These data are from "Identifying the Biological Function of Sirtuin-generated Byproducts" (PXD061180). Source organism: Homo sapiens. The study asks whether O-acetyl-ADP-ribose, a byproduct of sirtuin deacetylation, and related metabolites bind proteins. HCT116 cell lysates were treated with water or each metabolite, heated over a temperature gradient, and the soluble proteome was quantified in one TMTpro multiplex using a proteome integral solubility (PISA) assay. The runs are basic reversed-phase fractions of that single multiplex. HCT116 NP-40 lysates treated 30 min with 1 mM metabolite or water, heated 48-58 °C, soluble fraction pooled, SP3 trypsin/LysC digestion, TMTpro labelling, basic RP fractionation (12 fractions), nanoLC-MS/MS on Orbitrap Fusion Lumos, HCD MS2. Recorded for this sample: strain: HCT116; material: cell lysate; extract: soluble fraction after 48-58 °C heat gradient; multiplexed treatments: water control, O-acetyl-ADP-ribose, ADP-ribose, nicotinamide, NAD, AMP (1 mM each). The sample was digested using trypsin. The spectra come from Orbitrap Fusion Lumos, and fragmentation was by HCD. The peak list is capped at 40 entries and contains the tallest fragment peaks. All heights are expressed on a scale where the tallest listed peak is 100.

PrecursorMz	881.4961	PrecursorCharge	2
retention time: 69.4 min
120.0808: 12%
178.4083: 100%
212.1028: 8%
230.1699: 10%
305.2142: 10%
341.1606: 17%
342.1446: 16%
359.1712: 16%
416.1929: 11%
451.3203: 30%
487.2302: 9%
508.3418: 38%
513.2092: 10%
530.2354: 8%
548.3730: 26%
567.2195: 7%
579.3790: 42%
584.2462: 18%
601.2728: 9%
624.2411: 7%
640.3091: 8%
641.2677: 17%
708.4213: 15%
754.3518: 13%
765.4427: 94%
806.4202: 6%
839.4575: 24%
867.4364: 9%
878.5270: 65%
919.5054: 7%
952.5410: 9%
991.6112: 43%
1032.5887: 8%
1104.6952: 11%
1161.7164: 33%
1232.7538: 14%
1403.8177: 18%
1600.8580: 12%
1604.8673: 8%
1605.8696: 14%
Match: NPFGNAGLLLGEAGK[+304.2071] [near certain]
Modified residues: a TMTpro tag on K15; Elemental formula: C73[13C]7H129N19[15N]2O23; Precursor error: +1.7 ppm; Backbone bonds with an ion: 13 of 14; Source protein: Very long-chain specific acyl-CoA dehydrogenase, mitochondrial (ACADVL, P49748); Species: Homo sapiens; Residues whose order the peaks leave open: N1-P2
Identified fragments:
- y(5), 765.4427
- y(6), 878.5270
- y(7), 991.6112
- y(3), 579.3790
- y(2), 508.3418
- y(9), 1161.7164
- y(1), 451.3203
- y(12), 1403.8177
- b(6)-17, 584.2462
- b(7)-17, 641.2677
- b(3)-18, 341.1606
- b(3)-17, 342.1446
- b(3), 359.1712
- y(4), 708.4213
- y(10), 1232.7538
- b(8)-17, 754.3518
- imm(F), 120.0808
- b(4), 416.1929
- y(8), 1104.6952
- b(5)-17, 513.2092
- tag ion, 305.2142
- int(PFGNA), 487.2302
- b(6), 601.2728
- b(9)-17, 867.4364
- b(2), 212.1028
- b(5), 530.2354